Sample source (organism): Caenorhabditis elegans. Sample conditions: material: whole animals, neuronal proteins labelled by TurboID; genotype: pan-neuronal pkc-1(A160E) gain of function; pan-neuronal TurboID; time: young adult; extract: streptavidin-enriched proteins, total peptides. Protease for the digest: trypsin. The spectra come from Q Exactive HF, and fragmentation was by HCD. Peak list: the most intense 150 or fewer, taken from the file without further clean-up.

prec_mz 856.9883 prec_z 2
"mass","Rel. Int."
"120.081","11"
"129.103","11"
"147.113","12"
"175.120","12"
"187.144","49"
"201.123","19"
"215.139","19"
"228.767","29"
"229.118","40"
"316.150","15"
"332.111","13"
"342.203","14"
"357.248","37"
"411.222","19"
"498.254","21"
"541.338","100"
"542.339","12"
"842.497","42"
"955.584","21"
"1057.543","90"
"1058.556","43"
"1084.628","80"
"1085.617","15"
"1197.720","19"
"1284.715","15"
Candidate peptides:
1) LDLSSIEITSIPSPIK [firm, 99%]
Mods: none
Formula: C77H133N17O26
Backbone bonds with an ion: 9 of 15
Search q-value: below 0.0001
Protein's organism: Caenorhabditis elegans
Order taken from the database: L1-D2, T9-I11, P12-S13, P14-I15
Marked peaks:
y(1)-H2O: 129.10
y(1): 147.11
IT-CO internal: 187.14
a(2): 201.12
IT internal: 215.14
b(2): 229.12
DLS internal: 316.15
b(3): 342.20
y(3): 357.25
b(4)-H2O: 411.22
b(5)-H2O: 498.25
y(5): 541.34
y(5) isotope: 542.34
y(8): 842.50
y(9): 955.58
y(10): 1084.63
y(11): 1197.72